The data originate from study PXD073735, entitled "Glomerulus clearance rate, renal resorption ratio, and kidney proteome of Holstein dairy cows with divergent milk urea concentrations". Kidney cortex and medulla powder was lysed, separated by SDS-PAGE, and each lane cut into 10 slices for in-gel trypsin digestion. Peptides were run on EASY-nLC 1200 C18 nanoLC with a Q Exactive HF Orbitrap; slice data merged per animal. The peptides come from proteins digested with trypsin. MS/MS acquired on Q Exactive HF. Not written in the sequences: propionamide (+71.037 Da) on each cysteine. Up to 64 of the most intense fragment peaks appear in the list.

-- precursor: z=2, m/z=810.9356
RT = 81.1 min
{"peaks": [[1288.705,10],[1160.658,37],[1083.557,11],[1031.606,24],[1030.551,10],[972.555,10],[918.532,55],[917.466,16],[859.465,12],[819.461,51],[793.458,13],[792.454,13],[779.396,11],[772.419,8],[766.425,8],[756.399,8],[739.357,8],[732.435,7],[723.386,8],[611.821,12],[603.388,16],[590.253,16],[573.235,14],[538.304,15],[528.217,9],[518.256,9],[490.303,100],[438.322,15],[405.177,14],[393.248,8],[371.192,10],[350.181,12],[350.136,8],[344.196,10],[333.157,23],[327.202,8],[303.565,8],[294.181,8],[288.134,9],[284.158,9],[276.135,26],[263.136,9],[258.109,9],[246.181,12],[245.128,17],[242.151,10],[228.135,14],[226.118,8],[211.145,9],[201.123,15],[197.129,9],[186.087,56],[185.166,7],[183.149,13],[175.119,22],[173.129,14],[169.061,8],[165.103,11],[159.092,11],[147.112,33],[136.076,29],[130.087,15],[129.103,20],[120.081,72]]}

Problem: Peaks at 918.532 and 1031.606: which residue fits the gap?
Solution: The residue mass of leucine or isoleucine (L/I) is 113.084, which matches the gap of 113.074.

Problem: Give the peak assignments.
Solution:
mz,ion
147.112,y(1) +K
246.181,y(2) +V
393.248,y(3) +F
490.303,y(4) +P
603.388,y(5) +L
732.435,y(6) +E
819.461,y(7) +S
918.532,y(8) +V
1031.606,y(9) +I
1160.658,y(10) +E
1288.705,y(11) +Q
186.087,b(2) +AN
333.157,b(3) +F
590.253,b(5) +QE
129.103,y(1)-H2O
130.087,y(1)-NH3
169.061,b(2)-NH3
573.235,b(5)-NH3
183.149,int. LP-CO
211.145,int. LP
245.128,int. PF
258.109,int. QE
276.135,int. FQ
344.196,int. PFV
371.192,int. QEI
405.177,int. FQE
120.081,imm(F)

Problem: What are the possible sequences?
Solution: ANFQEIVSELPFVK
Match probability: 99%

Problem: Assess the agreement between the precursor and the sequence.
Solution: m/z (calc) = 810.9352; error = +0.5 ppm.

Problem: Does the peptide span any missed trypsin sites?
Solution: Zero missed sites.

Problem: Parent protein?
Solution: Tetratricopeptide repeat, ankyrin repeat and coiled-coil containing 1 (TANC1, G3X6E6), residues 633 to 646.